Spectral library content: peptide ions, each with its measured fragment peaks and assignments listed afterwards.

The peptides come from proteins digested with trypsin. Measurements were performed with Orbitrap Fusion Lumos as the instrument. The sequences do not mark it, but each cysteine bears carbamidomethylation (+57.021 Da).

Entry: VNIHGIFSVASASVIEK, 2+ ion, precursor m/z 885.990
110.071; 999 imm(H)
120.081; 363 imm(F)
129.102; 312 y(1)-H2O
130.086; 204 y(1)-NH3
147.113; 393 y(1)
159.091; 127
169.097; 220
175.119; 306
185.055; 133
195.087; 299 internal HG
214.118; 805 b(2)
228.097; 160
230.076; 644
240.133; 181
246.127; 563
258.091; 124
258.144; 706 y(2)-H2O
274.123; 122
276.154; 357 y(2)
282.181; 121
290.147; 135
308.171; 347 internal IHG
315.115; 283
377.144; 124
389.239; 435 y(3)
397.205; 229
436.267; 378 a(4)
453.205; 231
464.262; 474 b(4)
488.310; 185 y(4)
521.282; 724 b(5)
575.335; 278 y(5)
590.260; 205
606.372; 260 a(6)
634.263; 119
634.367; 482 b(6)
641.337; 150
703.355; 153
713.377; 175
733.406; 257 y(7)
781.442; 218 b(7)
782.433; 137
802.351; 399
804.444; 272 y(8)
850.457; 299 b(8)-H2O
868.469; 217 b(8)
949.523; 327 b(9)-H2O
967.533; 215 b(9)
990.541; 325 y(10)
1038.566; 350 b(10)
1107.595; 343 b(11)-H2O
1128.592; 137
1137.616; 281 y(11)
1138.603; 232
1176.505; 329
1233.527; 297
1250.689; 253 y(12)
1265.661; 252 b(13)-H2O
1265.689; 207
1266.663; 278 b(13)-NH3
1283.670; 128 b(13)
1307.707; 601 y(13)
1365.743; 122
1444.782; 482 y(14)
Match probability: 0.99

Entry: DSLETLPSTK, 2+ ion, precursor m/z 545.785
102.055; 63 imm(E)
120.081; 24
129.102; 31 y(1)-H2O
130.050; 46
136.075; 215
147.112; 47 y(1)
155.081; 30
156.076; 36
157.061; 25
173.092; 41
173.128; 87 internal SL-CO
175.071; 184 a(2)
175.119; 133
183.076; 38
185.055; 33 b(2)-H2O
185.091; 28 internal PS
195.076; 38
198.087; 40
199.071; 55
201.087; 112
201.123; 46 internal SL
203.066; 165 b(2)
213.088; 60 internal ET-H2O
215.139; 96 internal TL
216.097; 143
226.081; 26
227.103; 26
230.149; 25 y(2)-H2O
231.097; 47 internal ET
241.082; 61
243.134; 103 internal LE
248.160; 81 y(2)
268.129; 56
269.074; 63
270.145; 71
278.113; 49
298.139; 287 b(3)-H2O
311.089; 49
312.120; 83
316.151; 44 b(3)
326.172; 42 internal LET-H2O
327.129; 52
328.112; 42
330.130; 35
335.192; 68 y(3)
344.180; 54 internal LET
384.185; 64
386.134; 50
398.168; 35
414.235; 107 y(4)-H2O
432.244; 999 y(4)
445.195; 30 b(4)
497.293; 24
528.238; 109
619.355; 32
628.394; 40
646.375; 561 y(6)
646.493; 25
681.275; 28
739.404; 53
757.409; 227 y(7)-H2O
775.419; 642 y(7)
870.495; 58 y(8)-H2O
888.503; 158 y(8)
Match probability: 0.99

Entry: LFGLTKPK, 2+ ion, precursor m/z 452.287
102.054; 39
110.071; 98
115.086; 31
116.070; 84
120.081; 683 imm(F)
127.085; 31
129.102; 495 y(1)-H2O
130.086; 51 y(1)-NH3
132.080; 34
136.075; 214
143.081; 79
143.117; 50
145.097; 52
147.113; 126 y(1)
161.091; 90
171.075; 32
175.118; 91
178.212; 58
183.075; 47
185.164; 34
186.123; 58
189.087; 40
193.096; 60
200.103; 44
205.096; 38 internal FG
211.179; 39
212.137; 71 internal TK-H2O
221.102; 33
226.154; 98 y(2)-H2O
230.150; 406 internal TK
233.164; 779 a(2)
237.121; 35
244.165; 278 y(2)
246.123; 46
249.097; 43
261.160; 137 b(2)
272.160; 108 internal GLT
283.142; 54
306.144; 45
311.136; 51
318.181; 103 b(3)
347.189; 43
372.261; 79 y(3)
382.243; 117
389.250; 39
395.744; 126 y(7) 2+
400.252; 35 internal GLTK
403.210; 33
419.226; 56 internal FGLT
442.277; 39
456.295; 52
457.780; 34
473.307; 145 y(4)
502.335; 141
531.297; 30
547.322; 34
586.391; 72 y(5)
601.406; 35
605.340; 81
625.398; 35 y(6)-H2O
643.413; 999 y(6)
656.407; 64
715.441; 99
790.482; 430 y(7)
Match probability: 0.99

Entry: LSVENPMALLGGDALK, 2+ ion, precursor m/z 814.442
147.113; 56 y(1)
155.117; 54
159.112; 69 internal SV-CO
173.128; 76 a(2)
175.119; 118
183.113; 145 b(2)-H2O
186.087; 55
187.107; 88 internal SV
200.139; 66
201.105; 51
201.123; 198 b(2)
221.129; 67
226.080; 51 internal EN-H2O
228.134; 98 internal LGG
229.120; 116 internal VE
230.113; 120
231.060; 201
242.151; 63
244.092; 103 internal EN
249.122; 50
282.179; 181 b(3)-H2O
300.137; 102 internal PMA
302.098; 328
312.155; 43
316.151; 80 internal SVE
325.188; 49
331.233; 68 y(3)
343.159; 58 internal VEN
343.199; 77
361.217; 49
385.224; 51 y(8)-NH3 2+
401.169; 58
411.222; 44 b(4)-H2O
413.222; 97 internal PMAL
414.187; 50
429.233; 80 b(4)
503.285; 81 y(5)
524.284; 45
527.274; 127
543.296; 84 y(11) 2+
560.302; 482 y(6)
595.322; 111
673.387; 273 y(7)
732.379; 89
755.380; 53
786.468; 237 y(8)
796.469; 179
797.445; 104
826.411; 46
845.452; 71
857.507; 320 y(9)
939.495; 56
974.503; 74
988.557; 106 y(10)
1085.599; 999 y(11)
1102.556; 47
1199.640; 241 y(12)
1230.616; 86
1287.634; 432
1287.649; 117
1328.694; 134 y(13)
1400.723; 175
1400.735; 109
1513.797; 71
Match probability: 0.99

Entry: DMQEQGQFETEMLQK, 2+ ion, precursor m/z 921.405
101.071; 567 imm(Q)
104.052; 88 imm(M)
129.066; 96
129.102; 94 y(1)-H2O
130.086; 116 y(1)-NH3
147.113; 175 y(1)
171.076; 437
186.086; 132 internal QG
213.086; 105 internal ET-H2O
219.079; 999 a(2)
229.064; 99 b(2)-H2O
230.113; 108 internal QE-CO
231.095; 80 internal ET
239.150; 67
240.097; 247 internal QE-H2O
240.133; 78
241.081; 265
242.149; 118 internal LQ
247.074; 438 b(2)
257.160; 254 y(2)-H2O
258.108; 483 internal QE
258.144; 379 y(2)-NH3
264.100; 185
275.170; 272 y(2)
277.117; 121 internal FE
297.118; 236
314.145; 144 internal QGQ
334.141; 71
360.144; 104
362.137; 152 internal TEM
368.155; 120 internal QEQ-H2O
369.138; 152
373.190; 73 internal MLQ
375.132; 413 b(3)
378.163; 86 internal FET
386.163; 85 internal QEQ
388.254; 409 y(3)
408.151; 86
425.180; 105
426.162; 145
489.200; 70
504.175; 279 b(4)
519.295; 454 y(4)
573.233; 89
574.219; 106
620.235; 80
638.243; 108
648.336; 230 y(5)
656.261; 108
674.272; 93
701.282; 102
749.388; 465 y(6)
785.305; 76
802.329; 105
878.427; 331 y(7)
936.409; 78
1025.497; 514 y(8)
1136.533; 87 y(9)-NH3
1193.538; 85 y(10)-NH3
1210.572; 542 y(10)
1321.609; 174 y(11)-NH3
1338.641; 98 y(11)
1449.661; 81 y(12)-H2O
1467.689; 120 y(12)
Match probability: 0.99